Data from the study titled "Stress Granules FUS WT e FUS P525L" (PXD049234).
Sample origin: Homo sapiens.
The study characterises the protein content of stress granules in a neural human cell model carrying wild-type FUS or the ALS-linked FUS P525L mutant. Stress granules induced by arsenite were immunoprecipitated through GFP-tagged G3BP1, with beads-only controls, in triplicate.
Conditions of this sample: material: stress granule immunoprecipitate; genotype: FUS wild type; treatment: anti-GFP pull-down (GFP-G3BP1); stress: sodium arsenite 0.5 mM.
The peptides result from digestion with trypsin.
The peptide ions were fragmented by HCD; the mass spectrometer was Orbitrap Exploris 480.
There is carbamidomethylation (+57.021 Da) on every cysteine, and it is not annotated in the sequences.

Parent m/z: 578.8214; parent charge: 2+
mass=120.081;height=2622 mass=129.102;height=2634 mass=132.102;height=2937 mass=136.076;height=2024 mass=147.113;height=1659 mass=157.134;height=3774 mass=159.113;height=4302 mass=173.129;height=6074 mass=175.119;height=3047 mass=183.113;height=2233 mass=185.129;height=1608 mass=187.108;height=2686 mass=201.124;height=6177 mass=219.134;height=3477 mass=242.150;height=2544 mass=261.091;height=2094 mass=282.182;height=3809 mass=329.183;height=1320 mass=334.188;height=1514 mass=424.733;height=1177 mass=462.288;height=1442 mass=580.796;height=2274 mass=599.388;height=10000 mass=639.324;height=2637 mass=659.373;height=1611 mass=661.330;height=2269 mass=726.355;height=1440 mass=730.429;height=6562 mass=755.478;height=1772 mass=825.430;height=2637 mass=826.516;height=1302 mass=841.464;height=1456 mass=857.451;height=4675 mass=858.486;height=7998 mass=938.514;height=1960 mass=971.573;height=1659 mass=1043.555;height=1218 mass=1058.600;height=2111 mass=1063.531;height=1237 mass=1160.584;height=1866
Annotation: 132.102 = y1 +L; 219.134 = y2 +S; 661.330 = y6; 857.451 = y8 +PV; 1043.555 = y10 +SV; 201.124 = b2 +IS; 938.514 = b9; 183.113 = b2-18; 282.182 = b3-18; 173.129 = a2; 334.188 = PVH internal; 639.324 = PVHSFA internal; 120.081 = immonium F
Likeliest peptide: ISVPVHSFASL
Probability correct: 99%
Also possible: none close
Formula: C54H85N13O15
Monoisotopic mass: 1155.6288 Da
Precursor mass error: -0.5 ppm
Explained intensity: 36%
Backbone bonds with an ion: 6 of 10
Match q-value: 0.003
Measured neutral mass: 1155.628 Da
Specificity: one end was not made by the enzyme